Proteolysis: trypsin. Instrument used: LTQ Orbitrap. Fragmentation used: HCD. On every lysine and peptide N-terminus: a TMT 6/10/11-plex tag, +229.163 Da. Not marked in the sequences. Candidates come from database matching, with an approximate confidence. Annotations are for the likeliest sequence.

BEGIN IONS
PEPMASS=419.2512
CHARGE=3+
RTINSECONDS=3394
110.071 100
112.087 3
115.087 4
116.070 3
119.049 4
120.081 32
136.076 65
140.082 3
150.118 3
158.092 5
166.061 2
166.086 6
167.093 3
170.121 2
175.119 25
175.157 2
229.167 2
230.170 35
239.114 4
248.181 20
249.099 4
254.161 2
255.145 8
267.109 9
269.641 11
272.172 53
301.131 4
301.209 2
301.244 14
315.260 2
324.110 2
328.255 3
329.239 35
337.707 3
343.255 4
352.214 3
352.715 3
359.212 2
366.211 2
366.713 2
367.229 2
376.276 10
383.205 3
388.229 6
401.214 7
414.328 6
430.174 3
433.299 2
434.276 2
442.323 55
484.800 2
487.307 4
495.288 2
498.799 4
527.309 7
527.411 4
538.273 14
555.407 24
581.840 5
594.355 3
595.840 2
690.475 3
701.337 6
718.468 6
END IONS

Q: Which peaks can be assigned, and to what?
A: 175.119 is y1 +R | 272.172 is y2 +P | 401.214 is y3 +E | 538.273 is y4 +H | 269.641 is y4++ | 701.337 is y5 +Y | 329.239 is b1 +V | 442.323 is b2 +L | 555.407 is b3 +L | 718.468 is b4 +Y | 158.092 is y1-NH3 | 254.161 is y2-H2O | 255.145 is y2-NH3 | 383.205 is y3-H2O | 301.244 is a1 | 414.328 is a2 | 527.411 is a3 | 690.475 is a4 | 239.114 is internal-HE-CO | 249.099 is internal-HE-H2O | 267.109 is internal-HE | 301.131 is internal-YH | 430.174 is internal-YHE | 110.071 is immonium H | 112.087 is immonium R-NH3 | 136.076 is immonium Y | 230.170 is intact tag

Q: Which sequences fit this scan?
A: VLLYHEPR
Confidence: near certain

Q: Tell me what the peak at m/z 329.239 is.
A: That's b1 at m/z 329.239, in other words the first residue (V), charge 1+.

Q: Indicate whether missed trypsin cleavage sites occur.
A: No.

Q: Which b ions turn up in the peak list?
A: b1, b2, b3 and b4.